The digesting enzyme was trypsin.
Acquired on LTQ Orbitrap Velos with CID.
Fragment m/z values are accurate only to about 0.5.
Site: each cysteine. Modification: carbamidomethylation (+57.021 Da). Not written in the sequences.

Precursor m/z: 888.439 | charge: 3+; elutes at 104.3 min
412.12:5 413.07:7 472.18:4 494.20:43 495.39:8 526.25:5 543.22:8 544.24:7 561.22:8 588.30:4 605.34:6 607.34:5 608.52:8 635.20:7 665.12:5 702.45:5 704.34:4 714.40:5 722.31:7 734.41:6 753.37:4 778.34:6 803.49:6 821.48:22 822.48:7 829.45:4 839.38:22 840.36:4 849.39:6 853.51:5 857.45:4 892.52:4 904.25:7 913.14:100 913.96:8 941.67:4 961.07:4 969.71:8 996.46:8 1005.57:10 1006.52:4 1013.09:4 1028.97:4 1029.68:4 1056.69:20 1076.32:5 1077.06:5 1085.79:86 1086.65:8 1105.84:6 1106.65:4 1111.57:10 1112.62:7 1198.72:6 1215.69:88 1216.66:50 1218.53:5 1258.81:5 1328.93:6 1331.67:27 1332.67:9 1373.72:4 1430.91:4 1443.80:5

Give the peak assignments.
| m/z | ion |
|---|---|
| 494.20 | y4 |
| 607.34 | y5 |
| 849.39 | y7 |
| 996.46 | y8 |
| 1111.57 | y9 |
| 1443.80 | y12 |
| 722.31 | y12^2 |
| 913.14 | y16^2 |
| 969.71 | y17^2 |
| 1013.09 | y18^2 |
| 1056.69 | y19^2 |
| 839.38 | b8 |
| 1028.97 | b19^2 |
| 1085.79 | b20^2 |
| 1215.69 | b22^2 |
| 704.34 | y6-17 |
| 821.48 | b8-18 |
| 495.39 | y4+i |
| 822.48 | b8-18+i |
| 840.36 | b8+i |
| 1112.62 | y9+i |

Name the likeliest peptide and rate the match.
FAAYVSSIPGNIANFDFQNLPYSK
Est. probability: 99%
Other possibilities: none found

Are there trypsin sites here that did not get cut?
Zero missed sites.

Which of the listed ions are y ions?
y4, y5, y7, y8, y9, y12, y16, y17, y18 and y19.

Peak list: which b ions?
b8, b19, b20 and b22.

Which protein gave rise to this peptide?
Alkaline amylopullulanas (mhp605, Q5ZZV2, Mesomycoplasma hyopneumoniae), residues 416 to 439.